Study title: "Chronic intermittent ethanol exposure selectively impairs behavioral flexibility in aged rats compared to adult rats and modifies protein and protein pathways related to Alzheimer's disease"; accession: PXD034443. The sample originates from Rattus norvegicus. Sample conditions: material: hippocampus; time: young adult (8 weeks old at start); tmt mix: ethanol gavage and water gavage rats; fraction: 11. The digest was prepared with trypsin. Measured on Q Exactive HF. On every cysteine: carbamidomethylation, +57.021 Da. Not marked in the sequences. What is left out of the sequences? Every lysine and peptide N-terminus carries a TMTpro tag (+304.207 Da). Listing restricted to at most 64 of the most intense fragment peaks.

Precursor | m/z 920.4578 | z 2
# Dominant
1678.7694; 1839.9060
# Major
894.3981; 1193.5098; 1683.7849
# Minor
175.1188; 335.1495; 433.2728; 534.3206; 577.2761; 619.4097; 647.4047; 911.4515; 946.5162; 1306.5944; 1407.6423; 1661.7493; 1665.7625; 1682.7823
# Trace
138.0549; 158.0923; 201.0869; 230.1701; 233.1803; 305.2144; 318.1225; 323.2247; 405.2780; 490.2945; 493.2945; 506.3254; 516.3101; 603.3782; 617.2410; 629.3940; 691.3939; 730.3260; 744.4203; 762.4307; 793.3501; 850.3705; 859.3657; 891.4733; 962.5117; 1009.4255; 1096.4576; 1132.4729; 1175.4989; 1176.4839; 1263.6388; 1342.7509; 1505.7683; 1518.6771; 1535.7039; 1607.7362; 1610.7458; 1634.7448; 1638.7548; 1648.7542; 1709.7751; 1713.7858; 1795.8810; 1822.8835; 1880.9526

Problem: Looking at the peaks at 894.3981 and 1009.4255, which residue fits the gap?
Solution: The gap amounts to 115.0274; the matching residue is aspartate (D) at residue mass 115.0269.

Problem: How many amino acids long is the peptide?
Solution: Number of residues: 13.

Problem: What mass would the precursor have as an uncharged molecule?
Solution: 1838.901 Da, i.e. (m/z − 1.00728) × 2.

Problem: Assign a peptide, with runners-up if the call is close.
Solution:
1. QTLPSDTSELECR (0.99)

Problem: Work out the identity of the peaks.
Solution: {"175.12": "y1 +R", "335.15": "y2 +C", "577.28": "y4 +LE", "793.35": "y6 +SE", "894.40": "y7 +T", "1009.43": "y8 +D", "1096.46": "y9 +S", "1193.51": "y10 +P", "1306.59": "y11 +L", "1407.64": "y12 +T", "433.27": "b1 +Q", "534.32": "b2 +T", "647.40": "b3 +L", "946.52": "b6 +PSD", "1263.64": "b9 +TSE", "1505.77": "b11 +LE", "158.09": "y1-NH3", "318.12": "y2-NH3", "1175.50": "y10-H2O", "1176.48": "y10-NH3", "516.31": "b2-H2O", "629.39": "b3-H2O", "405.28": "a1", "506.33": "a2", "619.41": "a3", "911.45": "prec-H2O++", "1839.91": "prec", "617.24": "internal PSDTSE", "305.21": "intact tag"}

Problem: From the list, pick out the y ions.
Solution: y1, y2, y4, y6, y7, y8, y9, y10, y11 and y12.

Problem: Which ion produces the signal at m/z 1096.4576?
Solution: The peak at m/z 1096.4576 belongs to y9, i.e. the last 9 residues (SDTSELECR), charge 1+.

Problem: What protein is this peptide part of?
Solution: Wiskott-Aldrich syndrome protein family member (Wasf2, Q5FWU0), residues 16 to 28.